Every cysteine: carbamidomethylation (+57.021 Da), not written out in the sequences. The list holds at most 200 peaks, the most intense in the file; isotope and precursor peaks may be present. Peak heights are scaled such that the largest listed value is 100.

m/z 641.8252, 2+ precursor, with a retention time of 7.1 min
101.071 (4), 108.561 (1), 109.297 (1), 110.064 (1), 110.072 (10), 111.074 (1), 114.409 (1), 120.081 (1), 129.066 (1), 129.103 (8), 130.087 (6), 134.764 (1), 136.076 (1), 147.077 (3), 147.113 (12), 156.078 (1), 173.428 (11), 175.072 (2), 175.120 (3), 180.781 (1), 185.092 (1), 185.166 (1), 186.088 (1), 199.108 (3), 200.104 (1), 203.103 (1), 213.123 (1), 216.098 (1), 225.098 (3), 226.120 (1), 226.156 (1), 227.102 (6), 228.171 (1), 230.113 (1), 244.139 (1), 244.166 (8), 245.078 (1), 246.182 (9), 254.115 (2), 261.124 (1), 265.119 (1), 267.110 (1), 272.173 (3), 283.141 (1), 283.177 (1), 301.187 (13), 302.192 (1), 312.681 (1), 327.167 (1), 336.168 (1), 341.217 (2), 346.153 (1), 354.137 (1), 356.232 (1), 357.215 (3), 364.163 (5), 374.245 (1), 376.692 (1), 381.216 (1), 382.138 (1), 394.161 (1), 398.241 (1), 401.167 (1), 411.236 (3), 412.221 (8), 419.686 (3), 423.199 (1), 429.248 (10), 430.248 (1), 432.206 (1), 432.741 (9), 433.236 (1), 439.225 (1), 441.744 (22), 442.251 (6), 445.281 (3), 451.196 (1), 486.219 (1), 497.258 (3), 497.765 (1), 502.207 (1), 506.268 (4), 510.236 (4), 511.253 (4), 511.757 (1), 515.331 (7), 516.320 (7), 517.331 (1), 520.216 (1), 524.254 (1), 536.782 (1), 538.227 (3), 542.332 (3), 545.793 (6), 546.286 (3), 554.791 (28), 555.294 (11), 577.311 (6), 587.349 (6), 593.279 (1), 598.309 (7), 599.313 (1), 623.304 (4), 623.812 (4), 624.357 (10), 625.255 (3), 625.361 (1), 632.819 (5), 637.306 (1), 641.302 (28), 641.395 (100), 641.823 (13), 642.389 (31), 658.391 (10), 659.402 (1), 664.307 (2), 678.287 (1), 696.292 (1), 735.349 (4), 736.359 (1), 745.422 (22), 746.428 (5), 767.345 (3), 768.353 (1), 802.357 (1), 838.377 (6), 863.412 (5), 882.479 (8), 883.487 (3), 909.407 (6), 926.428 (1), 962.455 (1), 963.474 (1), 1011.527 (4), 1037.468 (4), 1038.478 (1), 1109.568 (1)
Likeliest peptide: SSPEHSAAAAQVK
Probability: 99%
PTMs: none
Calculated mass: 1281.6313 Da
Intensity explained: 48%
Backbone bonds with an ion: 12 of 12
Neutral mass: 1281.636 Da
Identified fragments: 101.071 = imm(Q), 110.072 = imm(H), 111.074 = imm(H) 13C, 129.103 = y1-H2O, 130.087 = y1-NH3, 147.077 = a2, 147.113 = y1, 175.072 = b2, 185.092 = SP internal, 199.108 = PE-CO internal, 200.104 = AQ internal, 225.098 = HS internal, 227.102 = PE internal, 228.171 = y2-H2O, 230.113 = SAA internal, 246.182 = y2, 254.115 = b3-H2O, 267.110 = EH internal, 346.153 = PEH-H2O internal, 356.232 = y3-H2O, 357.215 = y3-NH3, 364.163 = PEH internal, 374.245 = y3, 401.167 = b4, 419.686 = b9 2+, 432.741 = y9-H2O 2+, 433.236 = y9-NH3 2+, 441.744 = y9 2+, 445.281 = y4, 451.196 = SPEH internal, 497.258 = y10-H2O 2+, 506.268 = y10 2+, 510.236 = b11-H2O 2+, 516.320 = y5, 520.216 = b5-H2O, 538.227 = b5, 545.793 = y11-H2O 2+, 546.286 = y11-NH3 2+, 554.791 = y11 2+, 555.294 = y11 2+ 13C, 587.349 = y6, 598.309 = y12 2+, 625.255 = b6, 632.819 = p-H2O 2+, 641.823 = p 2+, 658.391 = y7, 678.287 = b7-H2O, 696.292 = b7, 745.422 = y8, 746.428 = y8 13C, 767.345 = b8, 768.353 = b8 13C, 838.377 = b9, 882.479 = y9, 883.487 = y9 13C, 909.407 = b10, 1011.527 = y10, 1037.468 = b11, 1038.478 = b11 13C

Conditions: The sample originates from Arabidopsis thaliana. Peptides were generated by digestion with trypsin. The measurements used Q Exactive as the mass spectrometer and HCD for fragmentation.